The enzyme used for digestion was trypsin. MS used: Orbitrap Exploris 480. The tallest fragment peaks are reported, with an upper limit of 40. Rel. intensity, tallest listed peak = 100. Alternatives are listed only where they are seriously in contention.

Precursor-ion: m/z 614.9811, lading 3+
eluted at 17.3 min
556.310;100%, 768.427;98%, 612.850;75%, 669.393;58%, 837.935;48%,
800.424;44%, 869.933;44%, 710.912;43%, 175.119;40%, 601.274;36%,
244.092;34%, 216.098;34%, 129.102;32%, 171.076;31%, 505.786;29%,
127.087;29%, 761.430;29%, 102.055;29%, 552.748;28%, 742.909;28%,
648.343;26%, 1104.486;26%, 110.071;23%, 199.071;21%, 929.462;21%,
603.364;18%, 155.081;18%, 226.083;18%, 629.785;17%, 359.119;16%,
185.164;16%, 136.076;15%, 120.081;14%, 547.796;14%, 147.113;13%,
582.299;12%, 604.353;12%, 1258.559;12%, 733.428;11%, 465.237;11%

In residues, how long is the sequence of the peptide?
A total of 16 residues.

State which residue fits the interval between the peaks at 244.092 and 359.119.
Gap: 115.027 | Match: aspartate (D) | Residue mass: 115.027

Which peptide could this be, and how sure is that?
#1 NEDM[Oxidation]LITGGRHPFLAR - almost certain, 99%

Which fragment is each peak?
[(102.055, "imm E"), (110.071, "imm H"), (120.081, "imm F"), (175.119, "y1"), (216.098, "a2"), (226.083, "b2-H2O"), (244.092, "b2"), (359.119, "b3"), (505.786, "y9++"), (547.796, "y10-NH3++"), (556.310, "y10++"), (603.364, "y5"), (612.850, "y11++"), (669.393, "y12++"), (710.912, "y13-CH4SO++"), (742.909, "y13++"), (768.427, "y14-CH4SO++"), (800.424, "y14++")]